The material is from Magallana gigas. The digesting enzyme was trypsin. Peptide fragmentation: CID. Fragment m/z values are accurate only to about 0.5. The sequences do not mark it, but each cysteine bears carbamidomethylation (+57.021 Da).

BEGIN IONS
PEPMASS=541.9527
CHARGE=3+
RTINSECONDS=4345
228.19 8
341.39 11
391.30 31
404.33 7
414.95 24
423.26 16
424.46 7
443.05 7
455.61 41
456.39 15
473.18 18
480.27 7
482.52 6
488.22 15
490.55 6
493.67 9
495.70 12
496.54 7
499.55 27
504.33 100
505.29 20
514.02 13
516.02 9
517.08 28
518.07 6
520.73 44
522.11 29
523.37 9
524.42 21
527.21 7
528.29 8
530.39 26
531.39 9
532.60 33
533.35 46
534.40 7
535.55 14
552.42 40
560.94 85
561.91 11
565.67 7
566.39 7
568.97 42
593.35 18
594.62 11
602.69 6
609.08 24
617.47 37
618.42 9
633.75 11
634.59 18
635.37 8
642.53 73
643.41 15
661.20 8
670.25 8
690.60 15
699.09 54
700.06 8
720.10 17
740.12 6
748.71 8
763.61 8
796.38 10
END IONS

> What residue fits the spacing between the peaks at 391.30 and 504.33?
Spacing 113.03 -> leucine or isoleucine (L/I), residue mass 113.08.

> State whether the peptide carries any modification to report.
No, none.

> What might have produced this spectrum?
#1 GAVLFGHNPNIISER - 0.90

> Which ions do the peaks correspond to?
y_4 at 504.33 | b_11++ at 560.94 | y_11++ at 642.53 | y_12++ at 699.09 | y_10++ at 568.97 | y_5 at 617.47 | y_3 at 391.30 | y_13+++ at 499.55 | y_7++ at 414.95 | y_4 M+1 at 505.29 | b_5 at 488.22 | b_4 at 341.39 | b_8 at 796.38 | y_5 M+1 at 618.42 | y_14+++ at 523.37 | b_13++ at 661.20 | b_3 at 228.19 | y_13++ at 748.71

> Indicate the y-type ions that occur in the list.
y3, y4, y5, y7, y10, y11, y12, y13 and y14.